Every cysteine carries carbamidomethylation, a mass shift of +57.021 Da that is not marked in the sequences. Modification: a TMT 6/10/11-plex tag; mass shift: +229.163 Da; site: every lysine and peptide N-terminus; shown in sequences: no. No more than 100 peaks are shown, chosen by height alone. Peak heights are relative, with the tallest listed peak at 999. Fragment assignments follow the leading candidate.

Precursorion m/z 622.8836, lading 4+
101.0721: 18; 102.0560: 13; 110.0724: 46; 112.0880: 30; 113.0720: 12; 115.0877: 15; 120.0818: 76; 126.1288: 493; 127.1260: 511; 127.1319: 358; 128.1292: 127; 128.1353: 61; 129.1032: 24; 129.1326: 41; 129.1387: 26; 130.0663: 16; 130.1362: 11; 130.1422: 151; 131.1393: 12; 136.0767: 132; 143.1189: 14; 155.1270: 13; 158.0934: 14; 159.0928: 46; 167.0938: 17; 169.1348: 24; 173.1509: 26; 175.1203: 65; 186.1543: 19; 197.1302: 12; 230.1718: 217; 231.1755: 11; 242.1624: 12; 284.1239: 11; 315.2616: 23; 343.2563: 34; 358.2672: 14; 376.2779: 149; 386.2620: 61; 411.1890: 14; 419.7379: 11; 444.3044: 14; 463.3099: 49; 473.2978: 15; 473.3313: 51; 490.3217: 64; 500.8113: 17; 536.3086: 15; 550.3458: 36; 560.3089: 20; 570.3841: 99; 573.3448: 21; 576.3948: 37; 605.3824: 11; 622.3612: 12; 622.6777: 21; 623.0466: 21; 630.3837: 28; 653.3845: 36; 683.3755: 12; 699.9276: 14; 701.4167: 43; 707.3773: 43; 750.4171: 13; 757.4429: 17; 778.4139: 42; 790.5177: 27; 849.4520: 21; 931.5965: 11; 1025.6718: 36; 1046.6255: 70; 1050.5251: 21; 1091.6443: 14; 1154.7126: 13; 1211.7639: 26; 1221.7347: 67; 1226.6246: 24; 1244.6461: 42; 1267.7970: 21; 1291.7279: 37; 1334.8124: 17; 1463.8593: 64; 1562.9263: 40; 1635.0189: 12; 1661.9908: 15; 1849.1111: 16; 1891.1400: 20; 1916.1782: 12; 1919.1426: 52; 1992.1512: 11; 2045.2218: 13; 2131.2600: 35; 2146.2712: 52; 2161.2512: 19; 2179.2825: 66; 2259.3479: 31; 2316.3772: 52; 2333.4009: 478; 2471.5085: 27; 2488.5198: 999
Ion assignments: y1 +K (376.2779), y2 +P (473.3313), y3 +P (570.3841), y7 (1025.6718), y8 +E (1154.7126), y9 +L (1267.7970), y12 +QYK (1916.1782), y13 +E (2045.2218), y14 +T (2146.2712), b1 +L (343.2563), b2 +T (444.3044), b3 +E (573.3448), b6 +QYK (1221.7347), b7 +L (1334.8124), b8 +E (1463.8593), b9 +V (1562.9263), b10 +V (1661.9908), b12 +TR (1919.1426), y1-H2O (358.2672), a1 (315.2616), a12 (1891.1400), precursor (2488.5198), immonium Q (101.0721), immonium E (102.0560), immonium R-NH3 (112.0880), immonium Y (136.0767), whole tag (230.1718), tag reporter (126.1288), tag reporter (127.1260), tag reporter (127.1319), tag reporter (128.1292), tag reporter (128.1353), tag reporter (129.1326), tag reporter (129.1387), tag reporter (130.1362), tag reporter (130.1422), tag reporter (131.1393), whole tag 13C (231.1755)
Plausible peptides:
  LTEQYKLEVVTRPPK [99%]
Modifications: only the fixed ones; Chemical formula: C106[13C]12H197N24[15N]3O30; Monoisotopic mass: 2487.5033 Da; Bond coverage: 11 of 14; Measured neutral mass: 2487.505 Da

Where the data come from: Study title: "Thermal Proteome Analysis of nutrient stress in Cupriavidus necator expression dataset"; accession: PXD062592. The analysed material came from Cupriavidus necator H16. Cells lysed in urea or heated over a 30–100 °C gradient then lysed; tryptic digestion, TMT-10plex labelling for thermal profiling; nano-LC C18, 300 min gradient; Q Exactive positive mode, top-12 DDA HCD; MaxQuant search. Proteins were cut into peptides with trypsin. Data were collected on Q Exactive. The peak lists were processed by MaxQuant, which moves fragments of known charge to their 1+ m/z.